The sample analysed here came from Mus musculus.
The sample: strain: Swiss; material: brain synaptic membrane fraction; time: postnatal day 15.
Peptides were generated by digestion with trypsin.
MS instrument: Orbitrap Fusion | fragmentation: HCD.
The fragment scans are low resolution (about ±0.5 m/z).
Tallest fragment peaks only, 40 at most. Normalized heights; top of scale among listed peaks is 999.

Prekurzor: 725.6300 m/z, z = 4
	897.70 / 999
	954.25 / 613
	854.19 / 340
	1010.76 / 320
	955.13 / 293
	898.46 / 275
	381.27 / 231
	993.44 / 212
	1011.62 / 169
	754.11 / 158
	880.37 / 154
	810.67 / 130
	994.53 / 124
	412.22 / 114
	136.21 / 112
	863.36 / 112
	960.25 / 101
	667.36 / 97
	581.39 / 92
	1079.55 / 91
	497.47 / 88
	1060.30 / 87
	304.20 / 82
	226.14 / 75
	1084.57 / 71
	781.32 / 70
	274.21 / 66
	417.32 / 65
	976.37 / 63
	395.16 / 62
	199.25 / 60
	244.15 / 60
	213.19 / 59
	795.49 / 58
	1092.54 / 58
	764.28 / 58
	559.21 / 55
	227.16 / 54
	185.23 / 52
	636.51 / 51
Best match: ENEGFGFVIISSLNRPESGATITVPHK
Assignment confidence: 0.90
Not ruled out: nothing close
Mods: none | Calculated mass: 2898.4876 Da | Explained intensity: 68% | Observed mass: 2898.491 Da | Order not shown by the fragments: E1-N2, E3-F7, N14-A20, T21-I22, T23-V24, P25-K27
Labelled peaks:
m/z 897.70: y17++
m/z 954.25: y18++
m/z 854.19: y16++
m/z 1010.76: y19++
m/z 381.27: y3
m/z 993.44: b9
m/z 754.11: y14++
m/z 880.37: b8
m/z 810.67: y15++
m/z 994.53: b9 isotope
m/z 412.22: b4-H2O
m/z 863.36: b8-NH3
m/z 581.39: y5
m/z 1060.30: y20++
m/z 226.14: b2-H2O
m/z 781.32: b7
m/z 244.15: b2
m/z 795.49: y7
m/z 764.28: b7-NH3
m/z 559.21: b5-H2O
m/z 636.51: y18+++